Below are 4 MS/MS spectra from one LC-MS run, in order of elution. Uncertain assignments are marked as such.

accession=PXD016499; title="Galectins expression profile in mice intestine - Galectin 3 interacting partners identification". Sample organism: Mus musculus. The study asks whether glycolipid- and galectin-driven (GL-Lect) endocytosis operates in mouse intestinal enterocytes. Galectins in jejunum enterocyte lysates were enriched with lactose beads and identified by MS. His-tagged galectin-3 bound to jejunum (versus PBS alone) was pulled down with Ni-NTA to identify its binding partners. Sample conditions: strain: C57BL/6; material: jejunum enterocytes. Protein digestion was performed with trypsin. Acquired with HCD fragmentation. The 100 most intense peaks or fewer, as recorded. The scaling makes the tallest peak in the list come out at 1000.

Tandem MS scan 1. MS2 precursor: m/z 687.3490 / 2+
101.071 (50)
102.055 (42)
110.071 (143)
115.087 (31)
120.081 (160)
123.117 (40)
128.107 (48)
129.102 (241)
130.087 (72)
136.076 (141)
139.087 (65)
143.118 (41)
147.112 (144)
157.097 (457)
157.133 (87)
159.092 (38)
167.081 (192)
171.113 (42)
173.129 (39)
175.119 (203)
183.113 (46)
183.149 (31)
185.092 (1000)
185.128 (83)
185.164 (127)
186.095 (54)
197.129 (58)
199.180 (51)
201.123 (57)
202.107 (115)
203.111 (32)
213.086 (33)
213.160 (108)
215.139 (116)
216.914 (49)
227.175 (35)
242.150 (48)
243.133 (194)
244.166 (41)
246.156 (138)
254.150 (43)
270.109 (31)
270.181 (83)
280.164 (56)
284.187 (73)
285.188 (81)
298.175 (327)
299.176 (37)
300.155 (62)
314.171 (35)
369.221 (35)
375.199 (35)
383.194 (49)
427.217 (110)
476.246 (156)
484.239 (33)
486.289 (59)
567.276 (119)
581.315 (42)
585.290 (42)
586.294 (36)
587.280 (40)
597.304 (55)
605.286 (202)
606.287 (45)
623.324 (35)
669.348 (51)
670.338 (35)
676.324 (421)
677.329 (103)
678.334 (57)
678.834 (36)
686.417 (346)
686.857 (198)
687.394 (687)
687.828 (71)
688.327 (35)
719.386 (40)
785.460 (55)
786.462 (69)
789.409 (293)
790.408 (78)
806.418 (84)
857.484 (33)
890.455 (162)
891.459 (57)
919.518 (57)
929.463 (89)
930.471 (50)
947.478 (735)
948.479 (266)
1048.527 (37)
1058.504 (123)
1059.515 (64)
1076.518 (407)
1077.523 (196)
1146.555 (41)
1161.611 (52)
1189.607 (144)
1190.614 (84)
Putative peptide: (+42.01)-AALEGTLAETEAR
How sure: 0.80
Other possibilities: another sequence or form, 0.20
Assignments: 102.06 is imm(E), 157.10 is a2+, 157.13 is int AL-CO, 167.08 is b2-H2O+, 175.12 is y1+, 185.09 is b2+, 185.13 is int AL, 186.10 is b2+ 13C, 197.13 is int TL-H2O, 215.14 is int TL, 243.13 is int LE, 246.16 is y2+, 270.18 is a3+, 280.16 is b3-H2O+, 298.18 is b3+, 299.18 is b3+ 13C, 300.16 is int LEG, 314.17 is int ALE, 375.20 is y3+, 427.22 is b4+, 476.25 is y4+, 484.24 is b5+, 567.28 is b6-H2O+, 585.29 is b6+, 587.28 is y5-H2O+, 605.29 is y5+, 606.29 is y5+ 13C, 676.32 is y6+, 677.33 is y6+ 13C, 678.33 is y6+ 13C2, 789.41 is y7+, 790.41 is y7+ 13C, 890.46 is y8+, 891.46 is y8+ 13C, 929.46 is y9-H2O+, 930.47 is y9-H2O+ 13C, 947.48 is y9+, 948.48 is y9+ 13C, 1058.50 is y10-H2O+, 1059.52 is y10-H2O+ 13C, 1076.52 is y10+, 1077.52 is y10+ 13C, 1189.61 is y11+, 1190.61 is y11+ 13C

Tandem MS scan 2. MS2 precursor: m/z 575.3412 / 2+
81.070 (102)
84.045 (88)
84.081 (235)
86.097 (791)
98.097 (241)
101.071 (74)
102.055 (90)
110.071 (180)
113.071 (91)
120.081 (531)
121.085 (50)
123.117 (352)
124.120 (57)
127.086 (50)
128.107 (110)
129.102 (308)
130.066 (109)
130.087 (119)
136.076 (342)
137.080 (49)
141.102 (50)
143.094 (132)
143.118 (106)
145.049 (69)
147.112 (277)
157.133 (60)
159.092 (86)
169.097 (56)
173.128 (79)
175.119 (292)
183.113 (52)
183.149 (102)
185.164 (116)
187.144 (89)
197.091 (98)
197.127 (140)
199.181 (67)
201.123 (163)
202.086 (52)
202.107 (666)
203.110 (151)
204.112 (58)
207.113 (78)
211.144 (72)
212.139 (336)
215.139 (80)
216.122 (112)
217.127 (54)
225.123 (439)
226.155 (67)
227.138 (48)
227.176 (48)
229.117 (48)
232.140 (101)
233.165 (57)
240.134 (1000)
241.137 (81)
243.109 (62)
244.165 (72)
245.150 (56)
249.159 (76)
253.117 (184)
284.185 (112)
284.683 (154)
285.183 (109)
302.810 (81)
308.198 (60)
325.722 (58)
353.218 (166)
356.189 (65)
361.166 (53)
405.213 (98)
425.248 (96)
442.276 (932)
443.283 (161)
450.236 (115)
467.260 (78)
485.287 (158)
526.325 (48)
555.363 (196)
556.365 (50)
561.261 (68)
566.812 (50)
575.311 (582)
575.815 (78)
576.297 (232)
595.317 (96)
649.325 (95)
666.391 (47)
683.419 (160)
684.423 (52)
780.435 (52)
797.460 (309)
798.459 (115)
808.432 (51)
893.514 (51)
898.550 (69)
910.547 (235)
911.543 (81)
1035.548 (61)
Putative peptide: (+26.02)-VNLNQIPLGR
How sure: 0.90
Calculated monoisotopic mass: 1148.6666 Da | Residues the ladder does not order: V1-N2, P7-L8
Assignments: 84.05 is imm(Q-NH3), 86.10 is imm(L/I), 98.10 is a1+, 101.07 is imm(Q), 175.12 is y1+, 212.14 is a2+, 232.14 is y2+, 240.13 is b2+, 241.14 is b2+ 13C, 353.22 is b3+, 356.19 is int LNQ, 425.25 is y4-NH3+, 442.28 is y4+, 443.28 is y4+ 13C, 450.24 is b4-NH3+, 467.26 is b4+, 555.36 is y5+, 556.37 is y5+ 13C, 595.32 is b5+, 666.39 is y6-NH3+, 683.42 is y6+, 684.42 is y6+ 13C, 780.44 is y7-NH3+, 797.46 is y7+, 798.46 is y7+ 13C, 893.51 is y8-NH3+, 910.55 is y8+, 911.54 is y8+ 13C

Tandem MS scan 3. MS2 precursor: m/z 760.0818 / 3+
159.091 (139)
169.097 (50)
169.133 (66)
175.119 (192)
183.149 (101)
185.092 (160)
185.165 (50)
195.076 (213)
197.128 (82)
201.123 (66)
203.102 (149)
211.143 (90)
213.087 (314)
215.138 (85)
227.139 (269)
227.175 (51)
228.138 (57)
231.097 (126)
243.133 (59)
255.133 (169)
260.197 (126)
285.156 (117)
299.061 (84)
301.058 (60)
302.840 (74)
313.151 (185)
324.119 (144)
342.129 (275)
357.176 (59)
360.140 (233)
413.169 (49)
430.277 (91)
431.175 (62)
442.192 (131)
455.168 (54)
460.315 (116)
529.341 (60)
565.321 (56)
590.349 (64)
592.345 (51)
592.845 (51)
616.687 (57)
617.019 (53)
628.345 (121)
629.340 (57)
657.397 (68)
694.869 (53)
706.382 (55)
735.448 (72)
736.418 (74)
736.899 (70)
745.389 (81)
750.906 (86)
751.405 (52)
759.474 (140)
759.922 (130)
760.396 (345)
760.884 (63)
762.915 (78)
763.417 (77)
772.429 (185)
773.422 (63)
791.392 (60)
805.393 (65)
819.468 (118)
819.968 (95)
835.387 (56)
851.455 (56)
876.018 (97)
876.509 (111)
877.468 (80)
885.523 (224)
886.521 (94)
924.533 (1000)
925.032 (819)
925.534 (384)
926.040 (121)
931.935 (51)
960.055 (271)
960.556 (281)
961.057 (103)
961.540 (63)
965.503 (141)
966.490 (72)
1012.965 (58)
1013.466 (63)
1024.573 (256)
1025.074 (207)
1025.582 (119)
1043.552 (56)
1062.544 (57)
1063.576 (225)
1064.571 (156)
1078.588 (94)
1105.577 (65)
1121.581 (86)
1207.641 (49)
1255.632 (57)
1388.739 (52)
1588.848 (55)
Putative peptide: (+42.01)-STEAPLIIRPDSGNPLDTVLK
How sure: 0.75
Other possibilities: another sequence or form, 0.25
Assignments: 203.10 is a2+, 213.09 is b2-H2O+, 231.10 is b2+, 260.20 is y2+, 342.13 is b3-H2O+, 360.14 is b3+, 413.17 is b4-H2O+, 431.18 is b4+, 460.32 is y4+, 706.38 is y13++, 762.92 is y14++, 763.42 is y14++ 13C, 819.47 is y15++, 819.97 is y15++ 13C, 876.02 is y16++, 924.53 is y17++, 925.03 is y17++ 13C, 925.53 is y17++ 13C2, 926.04 is y17++ 13C3, 960.06 is y18++, 960.56 is y18++ 13C, 961.06 is y18++ 13C2, 1024.57 is y19++, 1025.07 is y19++ 13C, 1025.58 is y19++ 13C2, 1255.63 is y12+

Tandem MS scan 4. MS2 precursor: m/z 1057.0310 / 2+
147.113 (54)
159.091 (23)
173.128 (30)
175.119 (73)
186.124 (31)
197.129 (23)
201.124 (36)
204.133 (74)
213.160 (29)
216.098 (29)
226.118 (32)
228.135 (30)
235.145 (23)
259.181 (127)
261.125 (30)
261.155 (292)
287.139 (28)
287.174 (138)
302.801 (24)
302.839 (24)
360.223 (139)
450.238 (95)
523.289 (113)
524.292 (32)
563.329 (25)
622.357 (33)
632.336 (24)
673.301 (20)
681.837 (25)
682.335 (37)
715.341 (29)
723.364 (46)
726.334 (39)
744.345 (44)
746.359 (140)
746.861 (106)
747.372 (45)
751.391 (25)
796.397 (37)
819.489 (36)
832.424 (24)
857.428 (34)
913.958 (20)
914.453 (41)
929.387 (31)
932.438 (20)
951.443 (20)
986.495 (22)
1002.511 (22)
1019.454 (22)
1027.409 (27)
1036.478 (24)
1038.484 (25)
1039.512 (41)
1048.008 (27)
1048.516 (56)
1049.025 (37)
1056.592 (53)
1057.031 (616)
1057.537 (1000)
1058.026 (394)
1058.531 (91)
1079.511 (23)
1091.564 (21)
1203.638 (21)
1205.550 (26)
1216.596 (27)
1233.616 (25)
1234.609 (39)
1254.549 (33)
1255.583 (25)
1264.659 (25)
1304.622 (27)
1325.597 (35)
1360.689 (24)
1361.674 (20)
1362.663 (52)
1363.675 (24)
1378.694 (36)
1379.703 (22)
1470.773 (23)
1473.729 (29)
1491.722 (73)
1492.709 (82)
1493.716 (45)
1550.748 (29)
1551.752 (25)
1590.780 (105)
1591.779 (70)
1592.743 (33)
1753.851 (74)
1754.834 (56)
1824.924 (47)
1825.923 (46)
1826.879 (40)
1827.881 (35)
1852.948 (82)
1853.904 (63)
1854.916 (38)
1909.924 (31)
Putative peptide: (+26.02)-FLYLGDDRNIEEVYVGGK
How sure: 0.60
Other possibilities: another sequence or form, 0.40
Assignments: 147.11 is y1+, 186.12 is y2-H2O+, 204.13 is y2+, 228.14 is int NI, 259.18 is a2+, 261.16 is y3+, 287.17 is b2+, 360.22 is y4+, 450.24 is b3+, 523.29 is y5+, 524.29 is y5+ 13C, 563.33 is b4+, 622.36 is y6+, 632.34 is y11++, 681.84 is b11++, 682.34 is b11++ 13C, 746.36 is b12++, 746.86 is b12++ 13C, 751.39 is y7+, 832.42 is y15++, 913.96 is y16++, 914.45 is y16++ 13C, 1048.01 is precursor-H2O++, 1048.52 is precursor-NH3++, 1049.03 is precursor-NH3++ 13C, 1057.03 is precursor++, 1057.54 is precursor++ 13C, 1216.60 is b10-NH3+, 1233.62 is b10+, 1360.69 is y12-H2O+, 1361.67 is y12-NH3+, 1362.66 is b11+, 1363.68 is b11+ 13C, 1378.69 is y12+, 1379.70 is y12+ 13C, 1491.72 is b12+, 1550.75 is y14+, 1551.75 is y14+ 13C, 1590.78 is b13+, 1591.78 is b13+ 13C, 1753.85 is b14+, 1826.88 is y16+, 1827.88 is y16+ 13C, 1909.92 is b16+